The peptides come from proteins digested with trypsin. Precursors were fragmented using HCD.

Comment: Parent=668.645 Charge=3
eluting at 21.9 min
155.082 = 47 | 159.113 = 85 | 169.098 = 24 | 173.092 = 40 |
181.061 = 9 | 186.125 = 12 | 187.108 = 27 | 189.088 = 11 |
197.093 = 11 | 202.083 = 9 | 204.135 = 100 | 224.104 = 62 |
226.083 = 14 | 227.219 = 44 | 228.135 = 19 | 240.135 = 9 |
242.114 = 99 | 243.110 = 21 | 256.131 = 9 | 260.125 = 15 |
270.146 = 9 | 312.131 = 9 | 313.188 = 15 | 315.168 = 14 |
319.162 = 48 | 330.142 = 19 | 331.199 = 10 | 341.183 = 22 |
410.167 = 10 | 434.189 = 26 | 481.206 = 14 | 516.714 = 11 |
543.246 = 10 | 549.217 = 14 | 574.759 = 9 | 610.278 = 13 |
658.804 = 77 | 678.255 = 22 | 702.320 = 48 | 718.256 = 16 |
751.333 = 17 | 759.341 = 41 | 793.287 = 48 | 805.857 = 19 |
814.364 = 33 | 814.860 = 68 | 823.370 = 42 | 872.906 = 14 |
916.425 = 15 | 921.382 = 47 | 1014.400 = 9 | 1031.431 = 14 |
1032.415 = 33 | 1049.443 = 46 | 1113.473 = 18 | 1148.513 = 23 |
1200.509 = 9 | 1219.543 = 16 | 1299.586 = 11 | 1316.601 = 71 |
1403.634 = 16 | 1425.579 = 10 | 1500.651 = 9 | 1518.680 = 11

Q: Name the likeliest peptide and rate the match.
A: ATSVQNSPAVQKDEDDDGK
Reliability: 99%
Other candidates: -

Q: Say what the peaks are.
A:
  155.082 b_2-18
  169.098 PA internal
  173.092 b_2
  186.125 y_2-18
  187.108 y_2-17
  189.088 TS internal
  202.083 NS internal
  204.135 y_2
  228.135 VQ internal
  242.114 b_3-18
  243.110 QN internal
  256.131 SPA internal
  260.125 b_3
  312.131 QNS-18 internal
  315.168 SVQ internal
  319.162 y_3
  330.142 QNS internal
  341.183 b_4-18
  434.189 y_4
  516.714 y_9-17^2
  549.217 y_5
  574.759 y_10^2
  610.278 y_11^2
  658.804 y_12^2
  678.255 y_6
  702.320 y_13^2
  759.341 y_14^2
  793.287 y_7
  814.364 y_15-18^2
  814.860 y_15-17^2
  823.370 y_15^2
  872.906 y_16^2
  916.425 y_17^2
  921.382 y_8
  1031.431 y_9-18
  1032.415 y_9-17
  1049.443 y_9
  1148.513 y_10
  1219.543 y_11
  1316.601 y_12
  1403.634 y_13
  1500.651 y_14-17

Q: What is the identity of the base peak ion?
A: Assignment for m/z 204.135: y_2, i.e. the last 2 residues (GK), charge 1+.